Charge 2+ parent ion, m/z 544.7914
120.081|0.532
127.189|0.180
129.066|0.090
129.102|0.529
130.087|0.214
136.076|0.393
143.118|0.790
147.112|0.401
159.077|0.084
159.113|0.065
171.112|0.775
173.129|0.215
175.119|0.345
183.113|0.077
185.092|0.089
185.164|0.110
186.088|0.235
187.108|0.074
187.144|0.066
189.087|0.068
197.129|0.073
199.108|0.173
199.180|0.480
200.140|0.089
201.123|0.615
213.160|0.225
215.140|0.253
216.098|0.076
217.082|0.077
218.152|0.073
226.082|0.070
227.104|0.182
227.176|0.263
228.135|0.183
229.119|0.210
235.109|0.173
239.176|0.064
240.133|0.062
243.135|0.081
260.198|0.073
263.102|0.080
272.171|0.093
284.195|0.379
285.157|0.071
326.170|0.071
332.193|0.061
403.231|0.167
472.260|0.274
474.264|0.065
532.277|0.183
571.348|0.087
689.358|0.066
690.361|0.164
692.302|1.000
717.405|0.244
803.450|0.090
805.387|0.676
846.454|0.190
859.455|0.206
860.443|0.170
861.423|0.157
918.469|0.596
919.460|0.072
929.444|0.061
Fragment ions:
m/z 147.11: y1 +K
m/z 218.15: y2 +A
m/z 332.19: y3 +N
m/z 403.23: y4 +A
m/z 532.28: y5 +E
m/z 692.30: y6 +C(+57.02)
m/z 805.39: y7 +L
m/z 918.47: y8 +L
m/z 171.11: b2 +AV
m/z 284.20: b3 +L
m/z 129.10: y1-H2O
m/z 130.09: y1-NH3
m/z 200.14: y2-H2O
m/z 201.12: y2-NH3
m/z 143.12: a2
m/z 185.16: internal VL-CO
m/z 186.09: internal AN
m/z 199.18: internal LL-CO
m/z 213.16: internal VL
m/z 227.18: internal LL
Potential peptides:
1) AVLLC(+57.02)EANAK	0.99
PTMs: carbamidomethylation on C5
Error: -1.2 ppm

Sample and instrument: Enzymatic digestion was performed using trypsin. How were the ions fragmented? By HCD.